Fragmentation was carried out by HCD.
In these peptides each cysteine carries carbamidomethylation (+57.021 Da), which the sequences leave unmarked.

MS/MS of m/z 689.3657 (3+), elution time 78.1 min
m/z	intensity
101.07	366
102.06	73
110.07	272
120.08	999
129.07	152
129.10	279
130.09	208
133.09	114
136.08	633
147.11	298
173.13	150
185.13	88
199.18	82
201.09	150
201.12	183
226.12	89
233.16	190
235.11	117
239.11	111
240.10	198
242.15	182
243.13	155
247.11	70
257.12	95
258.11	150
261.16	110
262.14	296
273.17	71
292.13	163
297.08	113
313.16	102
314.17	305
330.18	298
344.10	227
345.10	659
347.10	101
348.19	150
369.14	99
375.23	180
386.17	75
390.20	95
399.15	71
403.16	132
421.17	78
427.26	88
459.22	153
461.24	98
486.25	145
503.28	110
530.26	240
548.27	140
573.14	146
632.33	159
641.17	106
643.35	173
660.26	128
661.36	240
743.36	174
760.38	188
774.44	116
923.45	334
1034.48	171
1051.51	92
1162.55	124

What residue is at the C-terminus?
K (lysine).

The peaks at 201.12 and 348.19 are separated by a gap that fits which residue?
They sit 147.07 apart, and that matches phenylalanine (F) (residue mass 147.07).

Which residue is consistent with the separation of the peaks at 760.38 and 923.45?
With a residue mass of 163.06, tyrosine (Y) matches the gap of 163.07.

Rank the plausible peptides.
LSFIEALIQQYQEQLDK (confidence 99%)

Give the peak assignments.
147.11 → y1
262.14 → y2
375.23 → y3
503.28 → y4
632.33 → y5
760.38 → y6
923.45 → y7
1051.51 → y8
201.12 → b2
348.19 → b3
661.36 → b6
774.44 → b7
129.10 → y1-H2O
130.09 → y1-NH3
486.25 → y4-NH3
743.36 → y6-NH3
1034.48 → y8-NH3
1162.55 → y9-NH3
330.18 → b3-H2O
643.35 → b6-H2O
173.13 → a2
185.13 → int(AL)
201.09 → int(EA)
233.16 → int(FI-CO)
235.11 → int(SF)
240.10 → int(QE-H2O)
242.15 → int(IQ)
243.13 → int(IE)
257.12 → int(QQ)
258.11 → int(QE)
261.16 → int(FI)
292.13 → int(QY)
314.17 → int(IEA)
386.17 → int(QEQ)
390.20 → int(FIE)
403.16 → int(YQE-H2O)
421.17 → int(YQE)
427.26 → int(IEAL)
461.24 → int(FIEA)
101.07 → immonium Q
102.06 → immonium E
120.08 → immonium F
136.08 → immonium Y

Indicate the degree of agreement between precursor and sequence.
Theoretical m/z = 689.3650, thus error = +1.0 ppm.

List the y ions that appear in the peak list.
y1, y2, y3, y4, y5, y6, y7 and y8.

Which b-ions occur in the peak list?
b2, b3, b6 and b7.